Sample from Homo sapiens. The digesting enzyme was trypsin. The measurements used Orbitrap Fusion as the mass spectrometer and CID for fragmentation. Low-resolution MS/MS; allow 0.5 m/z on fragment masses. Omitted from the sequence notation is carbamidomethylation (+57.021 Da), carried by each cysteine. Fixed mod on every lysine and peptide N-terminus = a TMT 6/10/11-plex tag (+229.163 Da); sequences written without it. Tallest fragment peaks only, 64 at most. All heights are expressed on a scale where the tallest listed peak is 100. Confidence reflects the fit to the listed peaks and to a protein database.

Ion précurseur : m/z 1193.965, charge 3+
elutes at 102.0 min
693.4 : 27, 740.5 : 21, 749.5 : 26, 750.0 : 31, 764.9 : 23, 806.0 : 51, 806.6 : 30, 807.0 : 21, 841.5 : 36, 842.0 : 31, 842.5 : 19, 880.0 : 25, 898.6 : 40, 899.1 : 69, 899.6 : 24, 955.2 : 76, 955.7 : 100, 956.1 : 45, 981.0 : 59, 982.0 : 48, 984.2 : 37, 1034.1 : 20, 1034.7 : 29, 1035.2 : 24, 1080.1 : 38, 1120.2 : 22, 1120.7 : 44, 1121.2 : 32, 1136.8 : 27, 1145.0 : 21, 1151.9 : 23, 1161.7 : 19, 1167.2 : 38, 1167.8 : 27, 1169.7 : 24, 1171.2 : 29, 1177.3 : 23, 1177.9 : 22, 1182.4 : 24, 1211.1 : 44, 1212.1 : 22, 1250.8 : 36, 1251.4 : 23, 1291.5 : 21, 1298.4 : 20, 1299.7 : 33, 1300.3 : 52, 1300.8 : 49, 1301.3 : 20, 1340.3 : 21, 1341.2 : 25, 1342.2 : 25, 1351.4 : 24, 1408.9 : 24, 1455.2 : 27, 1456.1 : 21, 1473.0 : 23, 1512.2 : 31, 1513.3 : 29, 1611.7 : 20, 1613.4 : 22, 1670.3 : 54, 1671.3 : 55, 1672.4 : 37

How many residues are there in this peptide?
It contains 28 residues.

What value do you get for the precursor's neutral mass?
The neutral mass is 3578.873 Da, from (m/z − 1.00728) × 3.

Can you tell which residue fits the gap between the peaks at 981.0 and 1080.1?
Observed 99.1, residue mass 99.1, matched to valine (V).

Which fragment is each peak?
764.9 y6+; 842.0 b11++; 880.0 y7+; 898.6 b12++; 955.2 b13++; 981.0 y8+; 984.2 b14++; 1034.7 b15++; 1080.1 y9+; 1120.7 b17++; 1211.1 y10+; 1212.1 y10+ isotope; 1250.8 b19++; 1298.4 b7+; 1300.3 b20++; 1340.3 y11+; 1455.2 y12+; 1456.1 y12+ isotope; 1512.2 y13+; 1513.3 y13+ isotope; 1611.7 b10+; 1613.4 y14+; 1670.3 y15+; 1671.3 y15+ isotope

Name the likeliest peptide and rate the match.
  VKLQELESLIANLGTGDEMVTDQAFEDR (prob. 99%)

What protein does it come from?
Laminin subunit gamma-1 (LAMC1, P11047), residues 1047 to 1074.

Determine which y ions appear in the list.
y6, y7, y8, y9, y10, y11, y12, y13, y14 and y15.

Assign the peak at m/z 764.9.
The peak at m/z 764.9 is y6+: the last 6 residues (QAFEDR), charge 1+.